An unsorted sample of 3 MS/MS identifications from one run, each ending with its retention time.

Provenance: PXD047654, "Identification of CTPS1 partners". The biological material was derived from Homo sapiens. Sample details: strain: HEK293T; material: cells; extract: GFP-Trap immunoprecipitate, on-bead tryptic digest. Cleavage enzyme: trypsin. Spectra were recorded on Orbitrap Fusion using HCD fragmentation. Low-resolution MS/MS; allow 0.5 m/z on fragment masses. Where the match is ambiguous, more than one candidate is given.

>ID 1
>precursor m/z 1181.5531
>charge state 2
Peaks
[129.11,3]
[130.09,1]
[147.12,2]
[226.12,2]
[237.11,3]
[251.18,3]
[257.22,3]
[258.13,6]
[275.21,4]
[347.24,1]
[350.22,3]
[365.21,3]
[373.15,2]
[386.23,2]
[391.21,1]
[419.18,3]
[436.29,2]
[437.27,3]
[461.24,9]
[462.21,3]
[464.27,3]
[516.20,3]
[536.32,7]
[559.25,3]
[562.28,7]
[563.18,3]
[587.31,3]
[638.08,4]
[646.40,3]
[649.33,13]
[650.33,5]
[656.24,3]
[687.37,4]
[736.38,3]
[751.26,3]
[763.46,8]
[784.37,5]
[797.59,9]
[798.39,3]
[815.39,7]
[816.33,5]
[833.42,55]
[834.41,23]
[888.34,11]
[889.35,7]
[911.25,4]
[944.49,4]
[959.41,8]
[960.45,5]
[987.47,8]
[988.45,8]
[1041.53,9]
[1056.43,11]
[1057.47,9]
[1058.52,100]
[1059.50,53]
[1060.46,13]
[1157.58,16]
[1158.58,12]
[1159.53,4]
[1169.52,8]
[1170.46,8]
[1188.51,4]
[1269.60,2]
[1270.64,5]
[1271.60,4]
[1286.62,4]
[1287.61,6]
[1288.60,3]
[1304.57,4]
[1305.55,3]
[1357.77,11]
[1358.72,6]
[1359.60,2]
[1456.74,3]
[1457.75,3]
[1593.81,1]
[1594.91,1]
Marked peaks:
  147.12 y1
  275.21 y2
  461.24 y4
  562.28 y5
  649.33 y6
  736.38 y7
  833.42 y8
  1058.52 y10
  1157.58 y11
  1270.64 y12
  1357.77 y13
  1456.74 y14
  1593.81 y15
  797.59 y15++
  391.21 b3
  656.24 b5
  1304.57 b11
  129.11 y1-H2O
  257.22 y2-H2O
  258.13 y2-NH3
  386.23 y3-H2O
  815.39 y8-H2O
  944.49 y9-NH3
  1041.53 y10-NH3
  226.12 b2-H2O
  373.15 b3-H2O
  751.26 b6-H2O
  888.34 b7-H2O
  987.47 b8-H2O
  1188.51 b10-NH3
  1286.62 b11-H2O
  1287.61 b11-NH3
  462.21 y4 M+1
  563.18 y5 M+1
  650.33 y6 M+1
  834.41 y8 M+1
  1059.50 y10 M+1
  1158.58 y11 M+1
  1271.60 y12 M+1
  1288.60 b11-NH3 M+1
  1305.55 b11 M+1
  1358.72 y13 M+1
  1457.75 y14 M+1
  1594.91 y15 M+1
Peptide call: ENFC[Trioxidation]NIHVSLVPQPSSTGEQK
ID confidence: fairly high, 90%
Eluted at 68.5 min

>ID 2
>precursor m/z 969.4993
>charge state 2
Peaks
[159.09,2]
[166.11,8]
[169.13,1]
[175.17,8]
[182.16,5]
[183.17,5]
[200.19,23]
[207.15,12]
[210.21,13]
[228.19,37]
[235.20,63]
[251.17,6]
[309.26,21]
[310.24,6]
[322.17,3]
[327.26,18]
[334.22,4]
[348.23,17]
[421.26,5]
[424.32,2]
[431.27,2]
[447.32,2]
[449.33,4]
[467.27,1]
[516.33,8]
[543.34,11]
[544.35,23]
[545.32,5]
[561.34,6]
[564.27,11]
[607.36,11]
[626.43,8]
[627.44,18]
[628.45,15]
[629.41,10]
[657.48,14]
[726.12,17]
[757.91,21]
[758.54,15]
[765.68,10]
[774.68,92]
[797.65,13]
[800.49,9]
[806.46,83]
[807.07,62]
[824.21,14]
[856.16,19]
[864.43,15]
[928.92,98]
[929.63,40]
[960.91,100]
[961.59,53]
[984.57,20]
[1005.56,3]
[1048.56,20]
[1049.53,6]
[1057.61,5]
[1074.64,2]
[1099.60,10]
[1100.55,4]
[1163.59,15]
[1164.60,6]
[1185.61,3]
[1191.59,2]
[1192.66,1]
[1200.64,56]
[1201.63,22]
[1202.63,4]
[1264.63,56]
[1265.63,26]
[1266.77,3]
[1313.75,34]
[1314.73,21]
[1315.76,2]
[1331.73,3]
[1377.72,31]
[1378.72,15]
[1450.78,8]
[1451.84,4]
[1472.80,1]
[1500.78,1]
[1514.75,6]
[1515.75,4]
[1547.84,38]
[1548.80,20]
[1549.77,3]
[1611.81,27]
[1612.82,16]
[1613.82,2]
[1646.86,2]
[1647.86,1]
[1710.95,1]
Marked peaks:
  175.17 y1
  322.17 y2
  421.26 y3
  607.36 y4
  864.43 y6
  1048.56 y8
  1163.59 y9
  1264.63 y10
  1377.72 y11
  1514.75 y12
  757.91 y12++
  1611.81 y13
  806.46 y13++
  856.16 y14++
  228.19 b2
  327.26 b3
  424.32 b4
  561.34 b5
  961.59 b9
  1074.64 b10
  1331.73 b12
  797.65 y13-H2O++
  210.21 b2-H2O
  309.26 b3-H2O
  543.34 b5-H2O
  544.35 b5-NH3
  657.48 b6-NH3
  758.54 b7-NH3
  1057.61 b10-NH3
  1185.61 b11-NH3
  1313.75 b12-H2O
  1500.78 b13-NH3
  200.19 a2
  960.91 p-H2O++
  159.09 W immonium
  545.32 b5-NH3 M+1
  1049.53 y8 M+1
  1164.60 y9 M+1
  1265.63 y10 M+1
  1378.72 y11 M+1
  1515.75 y12 M+1
  1612.82 y13 M+1
Peptide call: QVVPHITDAIQEWVM[Oxidation]R
ID confidence: high, 99%
Eluted at 87.2 min

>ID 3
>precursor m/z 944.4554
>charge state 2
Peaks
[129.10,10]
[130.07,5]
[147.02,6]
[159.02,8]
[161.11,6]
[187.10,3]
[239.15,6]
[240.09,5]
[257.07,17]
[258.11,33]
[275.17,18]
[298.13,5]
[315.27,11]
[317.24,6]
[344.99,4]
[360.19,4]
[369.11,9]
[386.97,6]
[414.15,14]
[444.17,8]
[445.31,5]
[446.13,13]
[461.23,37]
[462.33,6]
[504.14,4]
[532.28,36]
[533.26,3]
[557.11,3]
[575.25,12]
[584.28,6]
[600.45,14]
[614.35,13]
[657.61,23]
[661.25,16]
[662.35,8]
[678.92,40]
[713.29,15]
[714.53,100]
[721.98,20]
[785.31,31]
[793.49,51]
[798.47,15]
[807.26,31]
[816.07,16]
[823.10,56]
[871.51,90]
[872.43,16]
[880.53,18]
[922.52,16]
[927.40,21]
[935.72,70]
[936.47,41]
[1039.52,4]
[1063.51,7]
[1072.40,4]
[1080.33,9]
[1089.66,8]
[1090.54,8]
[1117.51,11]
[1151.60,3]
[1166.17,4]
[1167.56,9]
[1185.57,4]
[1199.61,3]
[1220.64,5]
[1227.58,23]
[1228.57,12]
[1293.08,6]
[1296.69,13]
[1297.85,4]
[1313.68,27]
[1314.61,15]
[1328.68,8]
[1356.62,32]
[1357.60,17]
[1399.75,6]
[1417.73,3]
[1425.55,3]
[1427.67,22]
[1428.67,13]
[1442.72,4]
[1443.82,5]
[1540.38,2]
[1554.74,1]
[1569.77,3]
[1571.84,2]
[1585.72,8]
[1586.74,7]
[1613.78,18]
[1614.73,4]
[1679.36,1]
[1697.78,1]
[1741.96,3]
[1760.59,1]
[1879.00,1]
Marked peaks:
  147.02 y1
  275.17 y2
  461.23 y3
  532.28 y4
  661.25 y5
  798.47 y6
  1117.51 y8
  1313.68 y10
  657.61 y10++
  1442.72 y11
  721.98 y11++
  1571.84 y12
  317.24 b3
  446.13 b4
  575.25 b5
  927.40 b8
  1090.54 b9
  1227.58 b10
  614.35 b10++
  1356.62 b11
  678.92 b11++
  1427.67 b12
  714.53 b12++
  1613.78 b13
  807.26 b13++
  1741.96 b14
  871.51 b14++
  129.10 y1-H2O
  257.07 y2-H2O
  258.11 y2-NH3
  444.17 y3-NH3
  1296.69 y10-NH3
  1554.74 y12-NH3
  557.11 b5-H2O
  1072.40 b9-H2O
  161.11 a2
  1328.68 a11
  1399.75 a12
  1585.72 a13
  935.72 p-H2O++
  159.02 W immonium
  462.33 y3 M+1
  533.26 y4 M+1
  662.35 y5 M+1
  1228.57 b10 M+1
  1297.85 y10-NH3 M+1
  1314.61 y10 M+1
  1357.60 b11 M+1
  1428.67 b12 M+1
  1614.73 b13 M+1
Peptide call: TSQEEPVRYHEAWQK
ID confidence: high, 99%
Eluted at 59.3 min